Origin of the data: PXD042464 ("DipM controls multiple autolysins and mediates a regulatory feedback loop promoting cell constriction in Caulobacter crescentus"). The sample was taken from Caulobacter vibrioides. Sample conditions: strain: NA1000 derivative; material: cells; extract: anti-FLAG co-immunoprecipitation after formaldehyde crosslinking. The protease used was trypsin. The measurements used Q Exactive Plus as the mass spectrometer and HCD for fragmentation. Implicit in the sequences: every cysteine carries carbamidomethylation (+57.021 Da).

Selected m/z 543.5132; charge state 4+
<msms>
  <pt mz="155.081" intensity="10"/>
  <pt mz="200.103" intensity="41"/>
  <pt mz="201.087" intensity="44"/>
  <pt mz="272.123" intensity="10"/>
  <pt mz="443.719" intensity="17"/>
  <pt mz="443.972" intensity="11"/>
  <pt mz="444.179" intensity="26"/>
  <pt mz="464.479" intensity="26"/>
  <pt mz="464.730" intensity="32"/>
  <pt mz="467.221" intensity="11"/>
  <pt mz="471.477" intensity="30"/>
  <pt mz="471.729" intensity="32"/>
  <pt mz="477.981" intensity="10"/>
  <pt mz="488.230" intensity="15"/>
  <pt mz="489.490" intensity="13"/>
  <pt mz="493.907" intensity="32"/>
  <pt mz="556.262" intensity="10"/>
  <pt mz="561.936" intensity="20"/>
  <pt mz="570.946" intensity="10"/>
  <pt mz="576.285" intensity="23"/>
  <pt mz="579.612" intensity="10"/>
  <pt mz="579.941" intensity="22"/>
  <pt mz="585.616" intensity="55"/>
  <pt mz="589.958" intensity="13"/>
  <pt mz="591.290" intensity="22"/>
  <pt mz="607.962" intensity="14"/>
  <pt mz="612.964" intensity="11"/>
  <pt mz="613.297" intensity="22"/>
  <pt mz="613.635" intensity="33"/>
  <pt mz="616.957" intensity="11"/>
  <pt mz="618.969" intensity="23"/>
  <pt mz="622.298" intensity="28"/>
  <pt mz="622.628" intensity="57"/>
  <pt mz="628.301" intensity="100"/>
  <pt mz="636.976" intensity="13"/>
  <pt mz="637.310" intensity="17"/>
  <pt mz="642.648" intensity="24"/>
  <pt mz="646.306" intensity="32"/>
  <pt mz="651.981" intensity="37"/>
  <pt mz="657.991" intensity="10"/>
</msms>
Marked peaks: b4 at 444.18; b12 3+ at 493.91; b14 3+ +FG at 561.94; b15 3+ +A at 585.62; b16 3+ +Q at 628.30; b17 3+ +A at 651.98; y2-H2O at 200.10; y2-NH3 at 201.09; y3-NH3 at 272.12
Sequences that fit: {"DRGDRPERPREDFGAQAQA": "90%"}
Calculated mass: 2170.0264 Da | Bond coverage: 6 of 18 | Taxon: Caulobacter vibrioides | Neutral mass: 2170.024 Da